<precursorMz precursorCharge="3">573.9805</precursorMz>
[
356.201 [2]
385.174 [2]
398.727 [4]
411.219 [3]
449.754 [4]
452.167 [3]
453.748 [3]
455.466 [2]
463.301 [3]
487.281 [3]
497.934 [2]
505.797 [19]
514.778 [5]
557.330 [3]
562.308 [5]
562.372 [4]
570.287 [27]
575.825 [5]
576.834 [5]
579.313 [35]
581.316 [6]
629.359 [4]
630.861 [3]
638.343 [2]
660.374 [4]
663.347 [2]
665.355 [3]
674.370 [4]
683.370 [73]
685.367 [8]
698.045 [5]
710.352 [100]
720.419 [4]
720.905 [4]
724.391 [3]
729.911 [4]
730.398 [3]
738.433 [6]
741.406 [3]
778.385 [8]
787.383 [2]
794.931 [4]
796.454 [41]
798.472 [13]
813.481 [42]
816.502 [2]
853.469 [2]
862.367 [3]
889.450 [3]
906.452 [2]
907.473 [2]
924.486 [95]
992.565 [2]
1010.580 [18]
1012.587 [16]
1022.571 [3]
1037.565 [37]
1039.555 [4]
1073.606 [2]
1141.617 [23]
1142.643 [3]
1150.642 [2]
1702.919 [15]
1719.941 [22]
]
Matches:
- SGKPAELLK[hydroxyisobutyryl]MFGIDK	0.90
PTMs: hydroxyisobutyrylation on K9
Formula: C78H130N18O23S
Theoretical neutral mass: 1718.9277 Da
Explained intensity: 68%
Backbone bonds with an ion: 7 of 14
Protein's organism: Mus musculus
Precursor neutral mass: 1718.920 Da
Residues the ladder does not order: S1-K3, P4-E6, F11-I13, D14-K15
What each peak is:
710.352 → y6
924.486 → y7
683.370 → b7
796.454 → b8
1037.565 → y8
579.313 → y5
570.287 → b6
1141.617 → b10
505.797 → b9^2+
1010.580 → b9
738.433 → int PAELLK[hydroxyisobutyryl]
562.308 → b10-H2O^2+
575.825 → y9^2+
729.911 → b13^2+
398.727 → b8^2+
720.905 → b13-H2O^2+
453.748 → y7-H2O^2+
724.391 → y12^2+
665.355 → b7-H2O
1150.642 → y9
992.565 → b9-H2O
907.473 → y7-NH3

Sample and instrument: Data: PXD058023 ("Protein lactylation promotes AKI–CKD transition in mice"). Sample from Mus musculus. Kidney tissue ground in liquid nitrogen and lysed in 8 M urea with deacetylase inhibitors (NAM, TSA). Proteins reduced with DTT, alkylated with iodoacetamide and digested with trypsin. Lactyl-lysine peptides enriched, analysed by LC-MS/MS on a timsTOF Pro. Experimental condition: material: kidney. Protein cleavage by trypsin. Analysis was carried out on timsTOF Pro. Fragment m/z values are singly charged equivalents where a charge could be assigned, and as recorded otherwise.